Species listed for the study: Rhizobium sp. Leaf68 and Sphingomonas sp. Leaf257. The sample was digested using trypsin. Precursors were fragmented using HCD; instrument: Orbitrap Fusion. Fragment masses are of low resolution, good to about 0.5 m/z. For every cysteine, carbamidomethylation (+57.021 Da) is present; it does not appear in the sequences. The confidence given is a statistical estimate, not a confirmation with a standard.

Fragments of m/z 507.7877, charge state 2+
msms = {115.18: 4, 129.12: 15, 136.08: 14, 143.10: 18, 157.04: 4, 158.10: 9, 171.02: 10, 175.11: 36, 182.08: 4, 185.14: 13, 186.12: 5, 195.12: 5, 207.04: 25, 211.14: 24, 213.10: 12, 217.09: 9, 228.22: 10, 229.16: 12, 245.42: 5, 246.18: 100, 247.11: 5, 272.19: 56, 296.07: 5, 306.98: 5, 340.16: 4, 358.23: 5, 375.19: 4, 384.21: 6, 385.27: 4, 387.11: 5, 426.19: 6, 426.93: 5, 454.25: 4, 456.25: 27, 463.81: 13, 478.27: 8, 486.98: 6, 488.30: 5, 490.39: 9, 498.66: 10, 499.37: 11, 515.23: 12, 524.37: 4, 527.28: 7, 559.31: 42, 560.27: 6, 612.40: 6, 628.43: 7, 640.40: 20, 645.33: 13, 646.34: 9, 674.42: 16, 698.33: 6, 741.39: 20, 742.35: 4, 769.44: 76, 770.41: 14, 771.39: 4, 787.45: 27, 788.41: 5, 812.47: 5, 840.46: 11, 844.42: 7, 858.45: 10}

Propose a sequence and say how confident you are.
ARLDALEAR (99%)

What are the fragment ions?
| m/z | ion |
|---|---|
| 246.18 | y2 |
| 769.44 | b7 |
| 559.31 | y5 |
| 175.11 | y1 |
| 787.45 | y7 |
| 456.25 | b4 |
| 211.14 | b2-NH3 |
| 741.39 | a7 |
| 640.40 | b6 |
| 674.42 | y6 |
| 229.16 | y2-NH3 |
| 840.46 | b8 |
| 228.22 | b2 |
| 498.66 | parent-H2O²⁺ |
| 158.10 | y1-NH3 |
| 527.28 | b5 |
| 612.40 | a6 |
| 560.27 | y5 M+1 |
| 812.47 | a8 |
| 788.41 | y7 M+1 |
| 488.30 | y4 |
| 358.23 | y3-NH3 |
| 375.19 | y3 |
| 157.04 | y1-H2O |

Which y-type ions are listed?
y1, y2, y3, y4, y5, y6 and y7.

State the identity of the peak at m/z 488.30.
m/z 488.30 is labelled y4, which refers to the last 4 residues (LEAR), charge 1+.

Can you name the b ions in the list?
b2, b4, b5, b6, b7 and b8.